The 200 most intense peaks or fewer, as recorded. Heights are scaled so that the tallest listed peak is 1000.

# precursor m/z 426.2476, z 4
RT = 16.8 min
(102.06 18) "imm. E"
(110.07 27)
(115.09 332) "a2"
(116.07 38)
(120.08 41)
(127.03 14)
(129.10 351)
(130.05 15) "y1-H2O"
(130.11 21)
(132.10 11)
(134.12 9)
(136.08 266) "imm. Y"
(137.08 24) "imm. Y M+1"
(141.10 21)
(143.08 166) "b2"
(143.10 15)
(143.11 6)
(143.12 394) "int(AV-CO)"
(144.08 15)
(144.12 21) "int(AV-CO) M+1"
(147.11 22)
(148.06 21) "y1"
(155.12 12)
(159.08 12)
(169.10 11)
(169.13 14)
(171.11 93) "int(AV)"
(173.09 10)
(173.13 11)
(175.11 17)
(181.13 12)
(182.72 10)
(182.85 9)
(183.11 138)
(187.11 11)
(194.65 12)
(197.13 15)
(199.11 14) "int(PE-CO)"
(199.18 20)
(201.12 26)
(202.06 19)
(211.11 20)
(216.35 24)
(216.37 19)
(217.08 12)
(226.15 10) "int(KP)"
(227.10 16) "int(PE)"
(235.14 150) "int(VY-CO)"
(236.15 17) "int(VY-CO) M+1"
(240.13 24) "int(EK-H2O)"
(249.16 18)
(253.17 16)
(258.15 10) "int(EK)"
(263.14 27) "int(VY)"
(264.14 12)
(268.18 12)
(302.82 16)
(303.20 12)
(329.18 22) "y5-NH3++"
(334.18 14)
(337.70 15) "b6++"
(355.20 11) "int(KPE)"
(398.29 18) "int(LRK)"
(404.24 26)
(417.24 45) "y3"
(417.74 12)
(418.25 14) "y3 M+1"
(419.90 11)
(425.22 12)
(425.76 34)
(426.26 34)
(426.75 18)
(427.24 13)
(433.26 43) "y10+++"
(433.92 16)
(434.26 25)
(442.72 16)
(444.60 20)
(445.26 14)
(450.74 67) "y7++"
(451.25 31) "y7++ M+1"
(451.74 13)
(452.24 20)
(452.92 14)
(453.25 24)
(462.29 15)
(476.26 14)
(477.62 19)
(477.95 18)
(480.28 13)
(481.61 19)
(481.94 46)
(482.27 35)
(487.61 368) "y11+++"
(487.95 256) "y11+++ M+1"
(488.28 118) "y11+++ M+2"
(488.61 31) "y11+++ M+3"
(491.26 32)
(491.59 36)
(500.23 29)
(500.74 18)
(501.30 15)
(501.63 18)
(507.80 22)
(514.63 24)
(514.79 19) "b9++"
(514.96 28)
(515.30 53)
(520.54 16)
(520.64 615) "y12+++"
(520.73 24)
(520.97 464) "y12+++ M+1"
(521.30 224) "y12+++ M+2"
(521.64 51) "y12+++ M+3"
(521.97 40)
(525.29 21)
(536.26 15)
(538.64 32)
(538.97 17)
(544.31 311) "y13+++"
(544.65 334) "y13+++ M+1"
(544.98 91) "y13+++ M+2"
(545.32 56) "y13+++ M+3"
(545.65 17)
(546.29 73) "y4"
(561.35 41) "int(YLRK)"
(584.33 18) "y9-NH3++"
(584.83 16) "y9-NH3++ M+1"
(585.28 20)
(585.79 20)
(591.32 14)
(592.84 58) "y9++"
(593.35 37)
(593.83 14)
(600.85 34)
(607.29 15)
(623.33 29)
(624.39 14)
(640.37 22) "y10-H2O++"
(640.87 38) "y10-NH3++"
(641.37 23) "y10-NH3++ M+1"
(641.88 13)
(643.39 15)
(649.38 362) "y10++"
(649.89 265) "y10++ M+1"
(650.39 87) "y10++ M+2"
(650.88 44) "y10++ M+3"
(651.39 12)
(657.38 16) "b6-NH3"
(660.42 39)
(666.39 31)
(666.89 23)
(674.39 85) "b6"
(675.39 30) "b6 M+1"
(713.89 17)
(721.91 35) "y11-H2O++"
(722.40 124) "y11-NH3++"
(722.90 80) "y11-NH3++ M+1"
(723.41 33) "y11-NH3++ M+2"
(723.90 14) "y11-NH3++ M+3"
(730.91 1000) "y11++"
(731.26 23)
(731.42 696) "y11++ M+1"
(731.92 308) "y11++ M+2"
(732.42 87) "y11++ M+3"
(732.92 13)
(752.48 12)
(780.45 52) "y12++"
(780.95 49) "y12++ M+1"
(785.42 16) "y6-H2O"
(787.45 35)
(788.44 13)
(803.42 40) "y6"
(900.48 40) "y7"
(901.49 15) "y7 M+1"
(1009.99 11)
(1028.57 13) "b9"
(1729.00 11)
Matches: {"AAVYLRKPEKERIE": "99%"}
PTMs: none; Calculated monoisotopic mass: 1700.9574 Da; Share of listed intensity explained: 77%; Backbone bonds with an ion: 12 of 13; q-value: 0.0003; Neutral mass: 1700.961 Da

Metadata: The sample was prepared from Siniperca chuatsi. Protease digestion: not performed. The measurements used Q Exactive HF as the mass spectrometer and HCD for fragmentation.